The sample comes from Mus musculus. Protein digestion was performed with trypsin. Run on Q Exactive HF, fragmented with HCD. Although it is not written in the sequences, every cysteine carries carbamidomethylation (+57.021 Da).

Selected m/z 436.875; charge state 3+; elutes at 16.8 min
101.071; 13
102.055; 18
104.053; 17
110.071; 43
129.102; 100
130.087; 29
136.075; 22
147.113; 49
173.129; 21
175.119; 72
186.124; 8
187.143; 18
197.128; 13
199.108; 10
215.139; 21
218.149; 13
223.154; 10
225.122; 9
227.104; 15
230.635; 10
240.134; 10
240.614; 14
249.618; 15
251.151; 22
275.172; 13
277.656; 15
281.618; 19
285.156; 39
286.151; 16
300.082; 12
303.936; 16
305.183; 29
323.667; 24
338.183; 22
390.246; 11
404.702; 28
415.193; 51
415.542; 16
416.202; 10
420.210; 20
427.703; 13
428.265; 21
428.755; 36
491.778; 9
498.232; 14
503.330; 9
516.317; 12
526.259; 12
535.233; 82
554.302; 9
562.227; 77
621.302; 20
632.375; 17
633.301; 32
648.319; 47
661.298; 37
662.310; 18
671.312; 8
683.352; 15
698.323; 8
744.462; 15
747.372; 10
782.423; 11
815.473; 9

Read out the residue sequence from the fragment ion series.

The precursor at m/z 436.875, charge 3+, has a neutral mass of 1307.603 Da.

Take water plus a proton (19.018) as the start and read the y series from the C-terminus:
y1 147.113: +128.095 = K
y2 218.149: +71.036 = A
y3 305.183: +87.034 = S
y4 420.210: +115.027 = D
y5 535.233: +115.023 = D
y6 648.319: +113.086 = L/I
Mass difference, last y ion to MH+: 660.29 = an unresolved gap

b ladder (N-terminus first), start = proton (1.007):
b2 286.151: +285.144 = maybe E + R, or V + W; order not shown
b3 415.193: +129.042 = E
b4 562.227: +147.034 = M(+15.99)
b5 661.298: +99.071 = V

Together the steps give [285.144 Da]EM(ox)VLDDSAK, with each open stretch written as its mass. Read L as L or I.

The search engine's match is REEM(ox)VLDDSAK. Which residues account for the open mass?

Gap 285.144 -> RE (285.144)
Whole peptide: calculated 1307.603 Da, measured 1307.603.

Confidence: confident, 99%
Assigned peaks: 102.055 = immonium E, 104.053 = immonium M, 129.102 = y1-H2O, 130.087 = y1-NH3, 147.113 = y1, 218.149 = y2, 281.618 = b4++, 286.151 = b2, 305.183 = y3, 415.193 = b3, 415.542 = prec-CH4SO+++, 420.210 = y4, 498.232 = b4-CH4SO, 535.233 = y5, 562.227 = b4, 633.301 = a5, 648.319 = y6, 661.298 = b5